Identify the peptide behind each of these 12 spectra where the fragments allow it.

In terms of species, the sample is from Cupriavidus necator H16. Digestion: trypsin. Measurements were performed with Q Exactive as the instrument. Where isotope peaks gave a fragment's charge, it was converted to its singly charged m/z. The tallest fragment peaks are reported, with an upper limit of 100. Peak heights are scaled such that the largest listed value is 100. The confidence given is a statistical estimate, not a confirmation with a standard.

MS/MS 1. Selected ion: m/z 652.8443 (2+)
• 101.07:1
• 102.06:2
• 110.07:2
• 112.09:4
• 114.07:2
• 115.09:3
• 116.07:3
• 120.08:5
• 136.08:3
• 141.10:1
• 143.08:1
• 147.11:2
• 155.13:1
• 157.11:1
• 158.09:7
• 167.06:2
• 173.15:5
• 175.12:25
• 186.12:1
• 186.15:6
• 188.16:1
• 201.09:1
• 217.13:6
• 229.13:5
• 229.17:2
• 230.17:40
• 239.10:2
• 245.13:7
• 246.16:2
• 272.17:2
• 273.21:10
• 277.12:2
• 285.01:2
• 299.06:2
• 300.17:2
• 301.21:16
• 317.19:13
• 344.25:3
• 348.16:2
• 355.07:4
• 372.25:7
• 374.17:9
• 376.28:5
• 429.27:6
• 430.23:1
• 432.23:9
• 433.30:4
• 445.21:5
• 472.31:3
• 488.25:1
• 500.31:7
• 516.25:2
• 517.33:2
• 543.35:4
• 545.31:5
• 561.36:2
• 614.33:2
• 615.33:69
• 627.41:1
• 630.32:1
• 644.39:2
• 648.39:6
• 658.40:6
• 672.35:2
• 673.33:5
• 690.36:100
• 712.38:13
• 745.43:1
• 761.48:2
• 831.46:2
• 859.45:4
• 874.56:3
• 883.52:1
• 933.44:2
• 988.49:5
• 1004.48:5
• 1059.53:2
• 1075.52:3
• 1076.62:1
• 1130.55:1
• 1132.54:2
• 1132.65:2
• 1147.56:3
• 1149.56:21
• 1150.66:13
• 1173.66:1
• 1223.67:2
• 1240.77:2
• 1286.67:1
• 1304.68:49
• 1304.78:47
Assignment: (tmt)-AAGADPFEAAR, near certain, 99%
Error: +1.3 ppm
Order not shown by the fragments: none
Assigned peaks:
immonium E	102.06
immonium R-NH3	112.09
internal-AA-CO	115.09
immonium F	120.08
internal-AA	143.08
y1-H2O	157.11
y1-NH3	158.09
y1	175.12
internal-EA	201.09
internal-PF-CO	217.13
y2-NH3	229.13
whole tag	230.17
internal-PF	245.13
y2	246.16
a1	273.21
internal-FE	277.12
y3-NH3	300.17
b1	301.21
y3	317.19
a2	344.25
internal-FEA	348.16
b2	372.25
internal-PFE	374.17
b3	429.27
internal-PFEA	445.21
a4	472.31
b4	500.31
internal-PFEAA	516.25
b5	615.33
y6-H2O	672.35
y6-NH3	673.33
y6	690.36
b6	712.38
a7	831.46
b7	859.45
y9	933.44
b8	988.49
y10	1004.48
b9	1059.53
precursor	1304.68

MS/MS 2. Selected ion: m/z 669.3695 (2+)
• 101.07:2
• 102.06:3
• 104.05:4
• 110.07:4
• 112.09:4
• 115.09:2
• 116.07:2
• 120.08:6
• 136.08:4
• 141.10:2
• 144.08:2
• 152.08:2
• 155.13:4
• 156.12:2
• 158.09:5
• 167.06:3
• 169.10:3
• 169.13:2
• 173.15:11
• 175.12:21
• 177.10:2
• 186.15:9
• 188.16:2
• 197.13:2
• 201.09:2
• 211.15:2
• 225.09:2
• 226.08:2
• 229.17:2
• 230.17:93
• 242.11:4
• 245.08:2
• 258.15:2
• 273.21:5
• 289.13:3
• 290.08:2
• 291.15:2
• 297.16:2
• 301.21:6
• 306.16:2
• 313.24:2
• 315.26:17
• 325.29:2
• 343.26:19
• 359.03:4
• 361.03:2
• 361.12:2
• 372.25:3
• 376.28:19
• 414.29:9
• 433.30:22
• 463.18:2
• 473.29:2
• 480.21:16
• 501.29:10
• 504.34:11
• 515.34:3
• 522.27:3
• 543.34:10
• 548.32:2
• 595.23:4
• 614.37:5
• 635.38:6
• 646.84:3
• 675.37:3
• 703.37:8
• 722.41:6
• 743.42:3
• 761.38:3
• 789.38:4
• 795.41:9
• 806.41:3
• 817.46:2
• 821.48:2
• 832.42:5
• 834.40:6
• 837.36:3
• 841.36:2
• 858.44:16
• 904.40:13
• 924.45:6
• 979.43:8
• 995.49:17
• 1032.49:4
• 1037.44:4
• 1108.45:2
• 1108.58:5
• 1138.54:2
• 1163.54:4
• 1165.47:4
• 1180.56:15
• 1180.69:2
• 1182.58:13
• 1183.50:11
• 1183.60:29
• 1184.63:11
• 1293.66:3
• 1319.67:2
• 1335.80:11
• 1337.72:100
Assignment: (tmt)-IAEC(cam)MAGK(tmt), near certain, 99%
Error: -0.3 ppm
Order not shown by the fragments: none
Assigned peaks:
immonium E	102.06
immonium M	104.05
whole tag	230.17
a1	315.26
b1	343.26
internal-AEC(cam)	361.12
y1	376.28
b2	414.29
y2	433.30
y3	504.34
a3	515.34
b3	543.34
y4	635.38
a4	675.37
b4	703.37
y5	795.41
a5	806.41
b5	834.40
y6	924.45
y7	995.49

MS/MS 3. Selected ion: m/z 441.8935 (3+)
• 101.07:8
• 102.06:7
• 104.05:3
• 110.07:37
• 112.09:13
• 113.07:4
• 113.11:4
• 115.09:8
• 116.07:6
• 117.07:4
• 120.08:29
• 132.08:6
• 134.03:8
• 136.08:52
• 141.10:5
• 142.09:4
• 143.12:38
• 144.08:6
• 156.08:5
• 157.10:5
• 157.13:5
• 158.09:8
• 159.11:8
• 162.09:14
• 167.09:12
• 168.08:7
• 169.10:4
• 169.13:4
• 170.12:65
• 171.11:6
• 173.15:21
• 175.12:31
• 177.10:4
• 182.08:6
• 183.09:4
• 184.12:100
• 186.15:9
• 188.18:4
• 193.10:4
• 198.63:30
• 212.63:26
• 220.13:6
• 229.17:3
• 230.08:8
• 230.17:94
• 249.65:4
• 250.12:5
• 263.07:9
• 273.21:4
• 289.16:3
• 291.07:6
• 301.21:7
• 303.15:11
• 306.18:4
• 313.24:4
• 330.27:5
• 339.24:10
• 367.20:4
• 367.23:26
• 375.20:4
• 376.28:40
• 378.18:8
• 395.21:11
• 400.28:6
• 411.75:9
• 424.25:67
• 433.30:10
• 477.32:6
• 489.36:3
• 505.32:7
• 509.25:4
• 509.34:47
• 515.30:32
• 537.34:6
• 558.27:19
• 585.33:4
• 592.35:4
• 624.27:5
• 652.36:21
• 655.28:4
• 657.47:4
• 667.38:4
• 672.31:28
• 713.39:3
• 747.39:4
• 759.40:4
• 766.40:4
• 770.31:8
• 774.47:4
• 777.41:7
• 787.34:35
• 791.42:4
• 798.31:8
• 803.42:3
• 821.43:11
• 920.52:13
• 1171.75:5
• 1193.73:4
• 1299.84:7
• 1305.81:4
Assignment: (tmt)-HGLDNYRGY, near certain, 99%
Error: +1.2 ppm
Order not shown by the fragments: R7-G8
Assigned peaks:
immonium H	110.07
immonium R-NH3	112.09
immonium Y	136.08
y1	182.08
b1^2	184.12
b2^2	212.63
whole tag	230.17
a1	339.24
b1	367.23
b5-NH3^2	375.20
y3-NH3	378.18
y3	395.21
b2	424.25
a3	509.34
b3	537.34
y4	558.27
b4	652.36
y5-NH3	655.28
y5	672.31
b5	766.40
y6-NH3	770.31
y6	787.34

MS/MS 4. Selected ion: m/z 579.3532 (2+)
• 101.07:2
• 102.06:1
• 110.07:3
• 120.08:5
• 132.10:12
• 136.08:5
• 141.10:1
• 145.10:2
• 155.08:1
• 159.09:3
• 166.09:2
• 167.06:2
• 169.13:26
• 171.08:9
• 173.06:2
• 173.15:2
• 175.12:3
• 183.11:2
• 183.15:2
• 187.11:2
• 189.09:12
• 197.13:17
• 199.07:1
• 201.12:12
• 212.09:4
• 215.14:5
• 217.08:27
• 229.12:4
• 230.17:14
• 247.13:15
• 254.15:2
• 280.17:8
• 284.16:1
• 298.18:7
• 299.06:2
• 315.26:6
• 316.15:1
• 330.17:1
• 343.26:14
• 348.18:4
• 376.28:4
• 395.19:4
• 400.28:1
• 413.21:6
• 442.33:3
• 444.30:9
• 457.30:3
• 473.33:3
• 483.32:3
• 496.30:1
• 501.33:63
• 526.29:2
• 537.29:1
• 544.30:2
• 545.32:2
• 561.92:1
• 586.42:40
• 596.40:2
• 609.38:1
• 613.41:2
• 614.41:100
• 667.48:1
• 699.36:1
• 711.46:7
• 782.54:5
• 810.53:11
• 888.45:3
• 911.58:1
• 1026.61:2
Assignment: (tmt)-LTGIPVTDL, near certain, 99%
Error: +1.1 ppm
Order not shown by the fragments: none
Assigned peaks:
y1	132.10
internal-PV-CO	169.13
internal-VT-H2O	183.11
internal-TD-CO	189.09
internal-PV	197.13
internal-TD-H2O	199.07
internal-VT	201.12
internal-TD	217.08
y2-H2O	229.12
whole tag	230.17
y2	247.13
internal-PVT-H2O	280.17
internal-PVT	298.18
a1	315.26
internal-VTD	316.15
y3-H2O	330.17
b1	343.26
y3	348.18
internal-PVTD	413.21
b2	444.30
a3	473.33
b3-H2O	483.32
b3	501.33
y5-H2O	526.29
y5	544.30
a4	586.42
b4-H2O	596.40
b4	614.41
b5	711.46
a6	782.54
b6	810.53
b7	911.58
b8	1026.61

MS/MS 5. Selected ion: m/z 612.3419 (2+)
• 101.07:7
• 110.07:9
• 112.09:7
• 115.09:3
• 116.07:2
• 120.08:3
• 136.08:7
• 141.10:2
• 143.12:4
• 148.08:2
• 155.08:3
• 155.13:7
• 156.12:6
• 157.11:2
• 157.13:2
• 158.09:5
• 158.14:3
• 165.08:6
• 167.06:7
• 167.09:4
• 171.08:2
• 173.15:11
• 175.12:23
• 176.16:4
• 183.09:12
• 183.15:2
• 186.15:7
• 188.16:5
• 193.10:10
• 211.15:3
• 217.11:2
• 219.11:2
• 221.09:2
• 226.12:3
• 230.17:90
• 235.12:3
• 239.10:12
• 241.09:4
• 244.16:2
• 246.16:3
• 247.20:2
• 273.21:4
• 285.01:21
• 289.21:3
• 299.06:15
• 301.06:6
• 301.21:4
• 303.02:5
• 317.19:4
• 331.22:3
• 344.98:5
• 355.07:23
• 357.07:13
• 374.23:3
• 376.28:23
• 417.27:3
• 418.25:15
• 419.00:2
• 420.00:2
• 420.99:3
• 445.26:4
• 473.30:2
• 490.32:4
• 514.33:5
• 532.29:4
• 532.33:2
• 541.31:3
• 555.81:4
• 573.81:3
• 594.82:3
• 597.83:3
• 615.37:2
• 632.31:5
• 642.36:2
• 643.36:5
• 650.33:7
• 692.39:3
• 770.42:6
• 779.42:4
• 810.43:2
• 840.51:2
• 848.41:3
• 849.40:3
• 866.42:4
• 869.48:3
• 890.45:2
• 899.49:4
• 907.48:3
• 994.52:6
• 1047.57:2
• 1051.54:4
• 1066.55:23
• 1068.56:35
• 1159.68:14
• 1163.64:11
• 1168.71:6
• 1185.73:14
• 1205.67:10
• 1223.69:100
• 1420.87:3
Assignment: (tmt)-SGASW(ox)NK(tmt), toss-up, 40%
Assigned peaks:
whole tag	230.17
a1	289.21
b2	374.23
y1	376.28
a3	417.27
b3	445.26
y2-NH3	473.30
y2	490.32
b4	532.29
y3	692.39
y4	779.42
b6	848.41
y6-NH3	890.45
y6	907.48
precursor	1223.69

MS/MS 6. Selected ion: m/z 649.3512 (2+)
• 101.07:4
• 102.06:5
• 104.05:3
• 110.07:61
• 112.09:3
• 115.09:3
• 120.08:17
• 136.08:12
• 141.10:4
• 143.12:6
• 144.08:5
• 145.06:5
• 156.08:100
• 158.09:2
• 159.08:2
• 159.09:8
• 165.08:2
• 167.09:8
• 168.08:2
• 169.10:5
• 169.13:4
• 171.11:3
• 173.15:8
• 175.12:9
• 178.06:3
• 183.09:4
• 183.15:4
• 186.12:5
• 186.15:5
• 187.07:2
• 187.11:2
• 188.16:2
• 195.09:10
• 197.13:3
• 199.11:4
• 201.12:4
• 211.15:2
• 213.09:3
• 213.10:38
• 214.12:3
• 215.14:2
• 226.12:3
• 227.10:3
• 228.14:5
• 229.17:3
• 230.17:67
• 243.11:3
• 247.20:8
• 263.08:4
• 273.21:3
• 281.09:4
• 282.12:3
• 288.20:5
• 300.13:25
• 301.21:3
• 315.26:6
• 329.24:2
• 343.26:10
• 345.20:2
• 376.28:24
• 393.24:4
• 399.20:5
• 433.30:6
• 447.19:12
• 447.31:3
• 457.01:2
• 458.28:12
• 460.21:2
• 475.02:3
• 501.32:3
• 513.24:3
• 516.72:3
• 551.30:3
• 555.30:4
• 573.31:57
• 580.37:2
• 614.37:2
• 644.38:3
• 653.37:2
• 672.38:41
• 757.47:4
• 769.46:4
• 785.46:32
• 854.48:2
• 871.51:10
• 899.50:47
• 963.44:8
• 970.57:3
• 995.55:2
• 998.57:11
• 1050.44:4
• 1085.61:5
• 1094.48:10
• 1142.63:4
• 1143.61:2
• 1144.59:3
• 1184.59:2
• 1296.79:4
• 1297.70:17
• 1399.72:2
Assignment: (tmt)-IDDVLNVSGH, likely, 70%; or (tmt)-IDDVINVSGH, long shot, 25%
Assigned peaks, assuming the first:
immonium H	110.07
internal-SG	145.06
y1	156.08
internal-VS-H2O	169.10
internal-NV-CO	186.12
internal-VS	187.11
y2-H2O	195.09
y2	213.10
internal-NV	214.12
internal-LN	228.14
whole tag	230.17
y3-H2O	282.12
y3	300.13
a1	315.26
b1	343.26
y4	399.20
b2	458.28
y5	513.24
b3-H2O	555.30
b3	573.31
a4	644.38
b4	672.38
a5	757.47
b5	785.46
a6	871.51
b6	899.50
b7	998.57
b8	1085.61
b9	1142.63
precursor	1297.70

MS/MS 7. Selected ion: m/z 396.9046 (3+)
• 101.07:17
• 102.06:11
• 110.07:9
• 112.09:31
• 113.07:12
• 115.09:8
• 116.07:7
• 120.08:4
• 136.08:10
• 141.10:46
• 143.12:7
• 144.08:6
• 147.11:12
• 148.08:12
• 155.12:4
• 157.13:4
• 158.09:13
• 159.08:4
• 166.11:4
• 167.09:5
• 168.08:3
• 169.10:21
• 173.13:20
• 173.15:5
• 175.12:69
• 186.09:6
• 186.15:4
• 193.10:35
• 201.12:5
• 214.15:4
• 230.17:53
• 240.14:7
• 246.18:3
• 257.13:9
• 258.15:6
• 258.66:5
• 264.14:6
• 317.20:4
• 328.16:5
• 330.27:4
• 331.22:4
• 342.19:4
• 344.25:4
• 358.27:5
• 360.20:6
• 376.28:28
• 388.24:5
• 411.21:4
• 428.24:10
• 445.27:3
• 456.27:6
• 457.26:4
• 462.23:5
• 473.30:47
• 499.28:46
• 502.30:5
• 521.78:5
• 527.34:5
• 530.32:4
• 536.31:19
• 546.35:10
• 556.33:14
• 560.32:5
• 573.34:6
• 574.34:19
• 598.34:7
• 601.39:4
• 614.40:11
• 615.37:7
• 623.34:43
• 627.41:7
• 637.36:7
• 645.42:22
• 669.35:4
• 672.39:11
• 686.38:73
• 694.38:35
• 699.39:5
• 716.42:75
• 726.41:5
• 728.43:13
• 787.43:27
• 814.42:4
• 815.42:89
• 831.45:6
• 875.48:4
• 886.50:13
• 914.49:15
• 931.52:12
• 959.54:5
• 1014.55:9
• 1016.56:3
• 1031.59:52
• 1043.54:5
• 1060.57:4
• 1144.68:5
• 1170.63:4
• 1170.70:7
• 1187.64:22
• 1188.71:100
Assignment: (tmt)-KDTVANRR, toss-up, 50%; or K(tmt)DTVANRR, toss-up, 45%
Assigned peaks, assuming the first:
immonium R-NH3	112.09
y1-NH3	158.09
y2^2	166.11
y1	175.12
whole tag	230.17
y4^2	258.66
a1	330.27
y2	331.22
internal-ANR	342.19
b1	358.27
y3-NH3	428.24
y3	445.27
b2-NH3	456.27
b2	473.30
y4-NH3	499.28
a3	546.35
b3-H2O	556.33
b3	574.34
y5-NH3	598.34
y5	615.37
y6-NH3	699.39
y6	716.42
y7-NH3	814.42
y7	831.45
precursor	1188.71

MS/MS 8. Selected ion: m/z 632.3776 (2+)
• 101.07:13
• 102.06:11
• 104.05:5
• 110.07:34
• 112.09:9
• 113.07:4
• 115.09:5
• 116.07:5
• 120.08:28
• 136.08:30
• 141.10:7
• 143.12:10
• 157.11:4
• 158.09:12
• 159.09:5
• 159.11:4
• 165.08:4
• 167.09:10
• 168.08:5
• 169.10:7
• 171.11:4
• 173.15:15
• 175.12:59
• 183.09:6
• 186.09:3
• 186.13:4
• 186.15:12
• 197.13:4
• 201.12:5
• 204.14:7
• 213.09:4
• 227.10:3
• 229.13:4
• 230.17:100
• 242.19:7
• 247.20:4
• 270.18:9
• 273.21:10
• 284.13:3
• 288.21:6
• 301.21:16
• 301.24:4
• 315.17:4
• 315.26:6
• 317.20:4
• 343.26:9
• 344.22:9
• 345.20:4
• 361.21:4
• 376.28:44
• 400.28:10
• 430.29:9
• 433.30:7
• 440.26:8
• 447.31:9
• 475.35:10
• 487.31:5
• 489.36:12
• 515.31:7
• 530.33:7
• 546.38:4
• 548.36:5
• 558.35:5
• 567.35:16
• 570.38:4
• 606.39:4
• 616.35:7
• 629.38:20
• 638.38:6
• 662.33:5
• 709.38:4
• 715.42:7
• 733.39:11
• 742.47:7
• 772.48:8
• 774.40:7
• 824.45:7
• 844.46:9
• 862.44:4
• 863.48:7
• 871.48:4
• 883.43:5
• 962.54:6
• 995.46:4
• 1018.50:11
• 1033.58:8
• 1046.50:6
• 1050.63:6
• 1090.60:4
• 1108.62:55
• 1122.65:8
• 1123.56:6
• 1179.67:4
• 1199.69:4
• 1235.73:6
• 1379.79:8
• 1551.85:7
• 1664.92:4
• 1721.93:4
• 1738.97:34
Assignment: (tmt)-AVSAAIQFAR selected as M+1, near certain, 99%
Order not shown by the fragments: Q7-A9
Assigned peaks:
immonium Q	101.07
immonium R-NH3	112.09
immonium F	120.08
y1-H2O	157.11
y1-NH3	158.09
y1	175.12
y2-NH3	229.13
whole tag	230.17
a1	273.21
b1	301.21
b2	400.28
b3	487.31
b4	558.35
b5	629.38
b6	742.47
y8	863.48
y9	962.54

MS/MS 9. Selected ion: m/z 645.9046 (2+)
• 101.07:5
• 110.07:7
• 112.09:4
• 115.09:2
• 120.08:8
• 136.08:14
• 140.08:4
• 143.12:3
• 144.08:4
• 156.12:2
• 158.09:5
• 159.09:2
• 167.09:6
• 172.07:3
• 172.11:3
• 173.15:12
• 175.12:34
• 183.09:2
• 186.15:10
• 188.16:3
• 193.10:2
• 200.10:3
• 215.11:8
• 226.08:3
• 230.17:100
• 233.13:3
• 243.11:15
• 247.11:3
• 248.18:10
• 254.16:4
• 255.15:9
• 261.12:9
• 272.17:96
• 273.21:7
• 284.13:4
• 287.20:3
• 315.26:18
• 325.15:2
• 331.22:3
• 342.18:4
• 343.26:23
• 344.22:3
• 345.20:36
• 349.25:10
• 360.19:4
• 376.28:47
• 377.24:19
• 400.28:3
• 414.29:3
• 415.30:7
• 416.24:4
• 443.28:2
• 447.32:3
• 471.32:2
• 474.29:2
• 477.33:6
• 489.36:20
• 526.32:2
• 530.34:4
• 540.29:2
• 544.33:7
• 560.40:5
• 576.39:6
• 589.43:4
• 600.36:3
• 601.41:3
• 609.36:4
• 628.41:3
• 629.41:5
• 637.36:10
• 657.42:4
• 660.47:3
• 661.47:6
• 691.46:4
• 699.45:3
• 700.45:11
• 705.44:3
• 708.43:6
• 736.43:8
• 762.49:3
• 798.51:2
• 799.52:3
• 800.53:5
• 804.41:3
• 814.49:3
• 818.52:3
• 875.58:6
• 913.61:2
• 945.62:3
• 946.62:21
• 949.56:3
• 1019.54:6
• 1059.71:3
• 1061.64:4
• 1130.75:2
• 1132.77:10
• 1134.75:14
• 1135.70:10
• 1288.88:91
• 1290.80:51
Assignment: (tmt)-N(deam)ALATLTK(tmt), likely, 75%
Assigned peaks:
whole tag	230.17
b1	345.20
y1	376.28
b2	416.24
y2	477.33
b4	600.36
y4	691.46
y5	762.49
b6	814.49
y6	875.58
y7	946.62

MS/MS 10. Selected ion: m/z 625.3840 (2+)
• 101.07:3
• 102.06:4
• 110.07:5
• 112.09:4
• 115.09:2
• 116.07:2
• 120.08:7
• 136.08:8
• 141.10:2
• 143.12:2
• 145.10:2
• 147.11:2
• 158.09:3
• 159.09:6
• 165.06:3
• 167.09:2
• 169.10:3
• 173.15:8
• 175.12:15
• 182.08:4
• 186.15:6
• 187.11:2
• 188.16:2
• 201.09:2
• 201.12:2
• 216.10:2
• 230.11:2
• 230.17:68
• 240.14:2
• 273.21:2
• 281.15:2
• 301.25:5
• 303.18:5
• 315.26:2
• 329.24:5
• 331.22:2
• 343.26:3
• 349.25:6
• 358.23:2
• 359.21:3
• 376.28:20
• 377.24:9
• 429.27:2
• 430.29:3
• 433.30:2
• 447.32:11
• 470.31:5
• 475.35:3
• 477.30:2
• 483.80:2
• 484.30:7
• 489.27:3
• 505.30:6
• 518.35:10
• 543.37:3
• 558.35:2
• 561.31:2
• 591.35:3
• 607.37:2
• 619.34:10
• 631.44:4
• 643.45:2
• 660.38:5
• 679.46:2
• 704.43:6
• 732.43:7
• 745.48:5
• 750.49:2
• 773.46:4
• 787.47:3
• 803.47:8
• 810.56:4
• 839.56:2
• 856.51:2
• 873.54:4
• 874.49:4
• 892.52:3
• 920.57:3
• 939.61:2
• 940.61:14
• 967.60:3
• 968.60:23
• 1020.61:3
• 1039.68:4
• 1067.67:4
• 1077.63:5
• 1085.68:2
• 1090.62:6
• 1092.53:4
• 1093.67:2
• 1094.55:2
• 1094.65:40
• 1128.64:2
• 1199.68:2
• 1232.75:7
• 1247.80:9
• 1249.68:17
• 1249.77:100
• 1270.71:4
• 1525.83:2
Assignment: (tmt)-FQNLAAK(tmt), near certain, 99%
Error: -4.9 ppm
Order not shown by the fragments: none
Assigned peaks:
immonium Q	101.07
immonium F	120.08
whole tag	230.17
a1	349.25
y1	376.28
b1	377.24
y2-NH3	430.29
y2	447.32
a2	477.30
b2	505.30
y3	518.35
a3	591.35
b3	619.34
y4	631.44
a4	704.43
b4	732.43
y5	745.48
b5	803.47
y6-NH3	856.51
y6	873.54
precursor	1249.77

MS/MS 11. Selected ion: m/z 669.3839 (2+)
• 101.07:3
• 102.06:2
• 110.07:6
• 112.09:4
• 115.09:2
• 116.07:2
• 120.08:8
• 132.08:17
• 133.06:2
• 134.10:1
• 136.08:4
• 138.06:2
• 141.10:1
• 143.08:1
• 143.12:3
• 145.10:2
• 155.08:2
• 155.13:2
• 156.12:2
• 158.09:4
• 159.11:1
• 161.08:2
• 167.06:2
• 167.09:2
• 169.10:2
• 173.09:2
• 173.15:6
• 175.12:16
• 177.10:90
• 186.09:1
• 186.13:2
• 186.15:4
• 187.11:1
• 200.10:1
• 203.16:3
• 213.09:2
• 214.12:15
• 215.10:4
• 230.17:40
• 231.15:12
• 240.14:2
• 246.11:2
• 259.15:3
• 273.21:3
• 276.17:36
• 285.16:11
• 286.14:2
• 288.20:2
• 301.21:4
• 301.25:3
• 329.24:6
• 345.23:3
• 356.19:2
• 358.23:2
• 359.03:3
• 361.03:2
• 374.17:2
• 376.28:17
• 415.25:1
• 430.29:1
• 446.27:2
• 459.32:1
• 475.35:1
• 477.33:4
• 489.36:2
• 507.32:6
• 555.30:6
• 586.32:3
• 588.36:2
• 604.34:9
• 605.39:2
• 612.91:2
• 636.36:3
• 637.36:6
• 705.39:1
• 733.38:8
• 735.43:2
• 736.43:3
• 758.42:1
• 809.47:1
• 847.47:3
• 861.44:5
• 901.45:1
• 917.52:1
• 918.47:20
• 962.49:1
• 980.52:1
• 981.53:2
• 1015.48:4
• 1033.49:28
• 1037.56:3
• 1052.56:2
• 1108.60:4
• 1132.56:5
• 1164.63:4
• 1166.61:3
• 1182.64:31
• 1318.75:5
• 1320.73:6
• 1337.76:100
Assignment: (tmt)-AGGNGFQTK(tmt), very likely, 90%
Error: +2.1 ppm
Order not shown by the fragments: none
Assigned peaks:
immonium Q	101.07
immonium F	120.08
whole tag	230.17
a1	273.21
b1	301.21
b2	358.23
y1	376.28
b3	415.25
y2-H2O	459.32
y2	477.33
b5	586.32
y3-NH3	588.36
y3	605.39
a6	705.39
b6	733.38
y4-NH3	735.43
y5	809.47
b7	861.44
b8	962.49
y8	1037.56
precursor	1337.76

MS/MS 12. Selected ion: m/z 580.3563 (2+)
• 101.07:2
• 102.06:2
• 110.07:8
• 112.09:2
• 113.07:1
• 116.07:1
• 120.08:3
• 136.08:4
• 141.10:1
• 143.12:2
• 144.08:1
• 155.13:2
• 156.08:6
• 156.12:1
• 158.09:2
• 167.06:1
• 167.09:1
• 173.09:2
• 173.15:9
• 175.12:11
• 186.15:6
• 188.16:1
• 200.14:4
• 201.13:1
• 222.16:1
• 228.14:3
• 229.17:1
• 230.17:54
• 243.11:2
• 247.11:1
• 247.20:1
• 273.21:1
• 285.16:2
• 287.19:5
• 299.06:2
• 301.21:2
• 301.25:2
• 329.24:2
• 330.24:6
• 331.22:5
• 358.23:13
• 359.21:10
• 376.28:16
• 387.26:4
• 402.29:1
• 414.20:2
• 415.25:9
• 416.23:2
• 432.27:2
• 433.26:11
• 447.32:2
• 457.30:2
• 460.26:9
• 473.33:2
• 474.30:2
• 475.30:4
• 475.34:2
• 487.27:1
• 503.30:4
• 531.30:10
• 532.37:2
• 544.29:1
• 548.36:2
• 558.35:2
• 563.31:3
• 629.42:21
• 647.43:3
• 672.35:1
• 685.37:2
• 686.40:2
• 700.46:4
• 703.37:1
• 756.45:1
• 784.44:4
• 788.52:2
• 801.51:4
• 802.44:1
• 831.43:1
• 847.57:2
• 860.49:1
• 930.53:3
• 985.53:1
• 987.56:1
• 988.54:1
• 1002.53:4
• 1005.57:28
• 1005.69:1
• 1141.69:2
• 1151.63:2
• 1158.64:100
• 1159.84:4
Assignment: (tmt)-ETAPGVK(tmt), near certain, 99%
Error: -2.9 ppm
Order not shown by the fragments: none
Assigned peaks:
immonium E	102.06
whole tag	230.17
a1	331.22
b1	359.21
y1	376.28
a2	432.27
b2	460.26
y2	475.34
a3	503.30
b3	531.30
y3	532.37
y4	629.42
b5	685.37
y5	700.46
a6	756.45
b6	784.44
y6	801.51